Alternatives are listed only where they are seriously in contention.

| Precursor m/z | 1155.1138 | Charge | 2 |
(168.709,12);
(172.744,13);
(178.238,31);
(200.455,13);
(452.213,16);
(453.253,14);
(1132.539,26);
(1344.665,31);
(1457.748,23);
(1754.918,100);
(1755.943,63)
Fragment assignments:
y9	1132.539
y11	1344.665
y12	1457.748
y15	1754.918
Likeliest peptide: AIQNQPSIILVDEIETIC[Carbamidomethyl]PR
Posterior probability: 60%
Measured neutral mass: 2308.213 Da

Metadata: The study covers Spodoptera frugiperda and Trichoplusia ni. Sample conditions: strain: High Five; material: cells; extract: tryptic peptides, high pH reversed-phase prefractionated; method: MaxQuant Andromeda peak list, HCD FTMS. Digestion was done with trypsin. Processing: isotope clusters collapsed and converted to charge 1; other peaks left as measured.